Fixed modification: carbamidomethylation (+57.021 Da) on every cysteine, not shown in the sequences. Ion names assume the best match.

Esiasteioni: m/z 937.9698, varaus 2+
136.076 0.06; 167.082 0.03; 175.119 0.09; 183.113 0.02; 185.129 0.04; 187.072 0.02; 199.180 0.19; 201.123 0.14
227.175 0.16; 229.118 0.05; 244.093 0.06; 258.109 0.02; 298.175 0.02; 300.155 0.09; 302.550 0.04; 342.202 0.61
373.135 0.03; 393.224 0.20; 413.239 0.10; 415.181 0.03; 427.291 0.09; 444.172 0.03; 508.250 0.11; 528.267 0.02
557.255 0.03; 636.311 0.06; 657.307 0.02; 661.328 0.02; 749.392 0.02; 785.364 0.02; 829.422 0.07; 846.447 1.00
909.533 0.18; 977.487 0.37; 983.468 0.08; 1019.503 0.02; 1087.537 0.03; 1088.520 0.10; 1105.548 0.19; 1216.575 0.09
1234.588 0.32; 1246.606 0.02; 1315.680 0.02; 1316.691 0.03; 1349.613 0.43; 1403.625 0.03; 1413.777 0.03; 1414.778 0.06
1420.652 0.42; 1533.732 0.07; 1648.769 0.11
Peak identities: y7 = 846.45 | b3 = 342.20 | y11 = 1349.61 | y12 = 1420.65 | y8 = 977.49 | y10 = 1234.59 | y3 = 393.22 | y9 = 1105.55 | a2 = 199.18 | b2 = 227.18 | internal-LD-28 = 201.12 | y4 = 508.25 | y14 = 1648.77 | y9-17 = 1088.52 | internal-LDIA = 413.24 | y1 = 175.12 | y10-18 = 1216.58 | internal-DIA = 300.16 | y7-17 = 829.42 | y13 = 1533.73 | y5 = 636.31 | internal-QD = 244.09 | internal-LD = 229.12 | internal-IA = 185.13 | internal-DIAD = 415.18 | internal-ADEQ = 444.17 | y12-17 = 1403.63 | y9-18 = 1087.54 | internal-DEQ = 373.14 | y6 = 749.39 | internal-EQ = 258.11 | internal-AD = 187.07
Hits: {"LLDIADEQMPLQDAFR": 0.99}
Formula: C82H131N21O27S
Monoisotopic mass: 1873.9244 Da
Intensity explained: 87%
Backbone bonds with an ion: 13 of 15
From protein: Cell division protein ftsZ (KK1_014937, A0A151SXQ4)
Residues: 214-229
Protein's organism: Cajanus cajan
Precursor neutral mass: 1873.925 Da
Order not shown by the fragments: A14-F15

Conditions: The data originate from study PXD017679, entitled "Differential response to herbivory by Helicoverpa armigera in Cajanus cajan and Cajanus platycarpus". Origin (species): Cajanus cajan. Recorded for this sample: material: leaf. Protease used: trypsin. Acquisition was done on Q Exactive HF.